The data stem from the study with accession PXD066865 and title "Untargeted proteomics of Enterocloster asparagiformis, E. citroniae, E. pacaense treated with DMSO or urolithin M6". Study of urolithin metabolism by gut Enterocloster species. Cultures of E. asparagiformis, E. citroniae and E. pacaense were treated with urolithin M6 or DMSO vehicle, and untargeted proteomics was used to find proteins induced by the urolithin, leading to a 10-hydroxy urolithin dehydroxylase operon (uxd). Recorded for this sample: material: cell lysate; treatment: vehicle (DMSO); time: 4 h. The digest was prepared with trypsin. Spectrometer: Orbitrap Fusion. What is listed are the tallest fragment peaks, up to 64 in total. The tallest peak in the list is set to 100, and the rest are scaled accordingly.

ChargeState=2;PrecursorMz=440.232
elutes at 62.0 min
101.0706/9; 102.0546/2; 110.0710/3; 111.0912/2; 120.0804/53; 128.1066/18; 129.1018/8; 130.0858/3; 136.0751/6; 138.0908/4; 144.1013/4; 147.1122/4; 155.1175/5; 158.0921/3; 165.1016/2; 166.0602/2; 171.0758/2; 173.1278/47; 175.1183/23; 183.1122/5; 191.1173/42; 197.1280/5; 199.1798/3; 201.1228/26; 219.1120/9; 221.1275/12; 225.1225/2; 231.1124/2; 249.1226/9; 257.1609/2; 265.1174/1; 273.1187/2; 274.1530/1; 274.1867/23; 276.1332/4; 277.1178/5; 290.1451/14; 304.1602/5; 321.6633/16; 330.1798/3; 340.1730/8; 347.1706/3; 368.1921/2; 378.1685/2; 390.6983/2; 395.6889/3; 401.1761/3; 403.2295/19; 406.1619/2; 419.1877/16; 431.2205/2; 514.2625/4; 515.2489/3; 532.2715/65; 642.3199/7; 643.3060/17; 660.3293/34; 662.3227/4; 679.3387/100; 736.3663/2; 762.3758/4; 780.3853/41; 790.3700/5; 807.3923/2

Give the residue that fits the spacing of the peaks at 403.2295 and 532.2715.
Difference 129.0420, in line with glutamate (E) (residue mass 129.0426).

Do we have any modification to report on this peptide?
No, there is none to report.

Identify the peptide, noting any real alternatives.
VTFEEVR [99%]

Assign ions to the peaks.
679.3387 is y5; 532.2715 is y4; 120.0804 is imm. F; 173.1278 is a2; 780.3853 is y6; 201.1228 is b2; 175.1183 is y1; 274.1867 is y2; 403.2295 is y3; 221.1275 is int(TF-CO); 249.1226 is int(TF); 340.1730 is y5++; 277.1178 is int(FE); 183.1122 is b2-H2O; 762.3758 is y6-H2O; 514.2625 is y4-H2O; 515.2489 is y4-NH3; 330.1798 is b3-H2O; 158.0921 is y1-NH3; 390.6983 is y6++; 102.0546 is imm. E; 257.1609 is y2-NH3; 406.1619 is int(FEE); 231.1124 is int(TF-H2O)

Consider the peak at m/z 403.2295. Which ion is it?
m/z 403.2295 corresponds to y3, i.e. the last 3 residues (EVR), charge 1+.

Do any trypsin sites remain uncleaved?
No.